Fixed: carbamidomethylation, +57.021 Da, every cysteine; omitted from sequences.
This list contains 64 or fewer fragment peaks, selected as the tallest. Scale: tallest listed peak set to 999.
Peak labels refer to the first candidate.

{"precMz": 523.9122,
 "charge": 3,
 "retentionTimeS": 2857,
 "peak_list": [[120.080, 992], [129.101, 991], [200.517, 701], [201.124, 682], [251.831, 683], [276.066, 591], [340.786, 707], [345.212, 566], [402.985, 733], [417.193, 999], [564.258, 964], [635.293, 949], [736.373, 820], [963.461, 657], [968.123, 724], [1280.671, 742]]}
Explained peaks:
* 417.19 = b(3)
* 564.26 = b(4)
* 635.29 = b(5)
* 129.10 = y(1)-H2O
* 120.08 = F immonium
Suggested sequence: REMFAETDETVNK (90%)
Modifications: none | Calculated monoisotopic mass: 1568.7141 Da | Cleavages seen: 3 of 12 | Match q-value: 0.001 | Protein: Triosephosphate isomerase (tpiA, P27876) | Species: Bacillus subtilis | Measured neutral mass: 1568.715 Da | Stretches of unproven order: R1-M3, E6-K13

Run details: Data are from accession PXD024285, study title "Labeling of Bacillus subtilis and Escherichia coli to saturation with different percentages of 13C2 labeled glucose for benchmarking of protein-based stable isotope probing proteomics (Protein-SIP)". The study's record names Escherichia coli and Bacillus subtilis subsp. subtilis 6051-HGW. Sample conditions: strain: ATCC 6051; material: cells; medium: Bacillus minimal medium with glucose; treatment: glucose-2-13C labeling; dose: 0% 13C2 glucose (natural abundance). Enzyme used for proteolysis: trypsin. Measured on Q Exactive Plus (HCD).